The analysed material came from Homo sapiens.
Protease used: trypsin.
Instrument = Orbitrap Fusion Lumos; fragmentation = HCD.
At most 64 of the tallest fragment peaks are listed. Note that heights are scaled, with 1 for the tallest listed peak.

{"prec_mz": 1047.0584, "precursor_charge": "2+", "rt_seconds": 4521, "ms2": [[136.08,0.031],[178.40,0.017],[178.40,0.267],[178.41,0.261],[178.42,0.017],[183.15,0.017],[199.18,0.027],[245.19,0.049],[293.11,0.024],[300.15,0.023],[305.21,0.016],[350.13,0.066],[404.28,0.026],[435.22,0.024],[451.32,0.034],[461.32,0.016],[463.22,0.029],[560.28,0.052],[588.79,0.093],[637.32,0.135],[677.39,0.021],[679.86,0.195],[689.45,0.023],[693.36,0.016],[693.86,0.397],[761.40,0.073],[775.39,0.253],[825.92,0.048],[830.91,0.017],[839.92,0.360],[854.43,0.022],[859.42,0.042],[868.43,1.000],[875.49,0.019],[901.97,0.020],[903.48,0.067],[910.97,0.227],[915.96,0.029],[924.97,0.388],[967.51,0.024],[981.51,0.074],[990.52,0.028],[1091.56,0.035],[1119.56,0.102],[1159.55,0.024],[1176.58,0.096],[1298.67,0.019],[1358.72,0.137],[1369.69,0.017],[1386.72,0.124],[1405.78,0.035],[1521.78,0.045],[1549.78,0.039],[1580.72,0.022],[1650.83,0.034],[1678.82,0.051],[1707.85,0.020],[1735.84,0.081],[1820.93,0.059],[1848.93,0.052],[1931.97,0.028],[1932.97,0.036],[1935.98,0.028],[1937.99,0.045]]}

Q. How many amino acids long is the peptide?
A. 16 residues long.

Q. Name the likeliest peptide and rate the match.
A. [+304.2071]-RESPESEGPIYEGLIL
Confidence: 99%
Lower-ranked matches: none in contention

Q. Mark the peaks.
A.
m/z 136.08: imm(Y)
m/z 245.19: y2
m/z 293.11: int. YE
m/z 300.15: int. EGL
m/z 305.21: intact tag
m/z 350.13: int. YEG
m/z 461.32: b1
m/z 463.22: int. IYEG
m/z 588.79: b8++
m/z 637.32: b9++
m/z 677.39: b3
m/z 693.86: b10++
m/z 775.39: b11++
m/z 830.91: b12-H2O++
m/z 839.92: b12++
m/z 859.42: b13-H2O++
m/z 868.43: b13++
m/z 875.49: a5
m/z 903.48: b5
m/z 915.96: b14-H2O++
m/z 924.97: b14++
m/z 981.51: b15++
m/z 990.52: b6
m/z 1091.56: a7
m/z 1119.56: b7
m/z 1159.55: b8-NH3
m/z 1176.58: b8
m/z 1358.72: a10
m/z 1369.69: b10-NH3
m/z 1386.72: b10
m/z 1521.78: a11
m/z 1549.78: b11
m/z 1650.83: a12
m/z 1678.82: b12
m/z 1707.85: a13
m/z 1735.84: b13
m/z 1820.93: a14
m/z 1848.93: b14

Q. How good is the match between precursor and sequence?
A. The computed m/z is 1047.0579; the error is therefore +0.5 ppm.